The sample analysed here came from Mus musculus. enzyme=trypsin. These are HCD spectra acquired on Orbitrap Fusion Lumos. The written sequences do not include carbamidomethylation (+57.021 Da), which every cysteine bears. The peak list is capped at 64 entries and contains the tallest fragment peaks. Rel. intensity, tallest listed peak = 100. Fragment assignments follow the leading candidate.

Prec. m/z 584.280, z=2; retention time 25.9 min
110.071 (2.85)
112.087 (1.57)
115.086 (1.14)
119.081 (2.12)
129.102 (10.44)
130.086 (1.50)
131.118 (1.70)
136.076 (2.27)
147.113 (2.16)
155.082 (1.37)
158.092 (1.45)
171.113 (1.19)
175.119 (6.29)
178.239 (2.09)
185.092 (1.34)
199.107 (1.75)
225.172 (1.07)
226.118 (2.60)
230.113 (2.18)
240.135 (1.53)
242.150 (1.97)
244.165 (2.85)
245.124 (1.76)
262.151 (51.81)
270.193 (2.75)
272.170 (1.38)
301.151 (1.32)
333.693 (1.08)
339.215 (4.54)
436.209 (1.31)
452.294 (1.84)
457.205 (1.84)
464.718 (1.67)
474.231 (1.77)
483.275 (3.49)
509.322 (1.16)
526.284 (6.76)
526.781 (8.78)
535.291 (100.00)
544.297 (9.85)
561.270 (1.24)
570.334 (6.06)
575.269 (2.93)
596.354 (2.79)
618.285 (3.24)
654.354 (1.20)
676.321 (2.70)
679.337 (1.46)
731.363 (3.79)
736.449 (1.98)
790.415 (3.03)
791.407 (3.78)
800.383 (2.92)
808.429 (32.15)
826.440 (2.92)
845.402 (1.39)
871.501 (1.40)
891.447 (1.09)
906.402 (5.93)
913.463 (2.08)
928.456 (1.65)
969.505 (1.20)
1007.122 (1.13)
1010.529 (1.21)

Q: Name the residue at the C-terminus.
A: Arginine, R.

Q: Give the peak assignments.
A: 175.12 [y1 +R], 262.15 [y2 +S], 474.23 [y4 +PD], 561.27 [y5 +S], 618.29 [y6 +G], 731.36 [y7 +L], 270.19 [b2 +RL], 906.40 [b8], 158.09 [y1-17], 245.12 [y2-17], 457.21 [y4-17], 800.38 [y8-98], 913.46 [y9-98], 339.22 [b3-98], 452.29 [b4-98], 509.32 [b5-98], 596.35 [b6-98], 676.32 [b6-18], 808.43 [b8-98], 535.29 [p-98^2], 575.27 [p-18^2], 171.11 [int LG], 185.09 [int SP], 112.09 [R-17 immonium]

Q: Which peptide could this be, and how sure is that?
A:
#1 RLS(ph)LGSPDSR [99%]

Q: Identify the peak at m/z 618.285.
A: Ion y6 is the peak at m/z 618.285: the last 6 residues (GSPDSR), charge 1+.

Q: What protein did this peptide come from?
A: Probable G-protein coupled receptor 162 (Gpr162, Q3UN16), residues 537 to 546.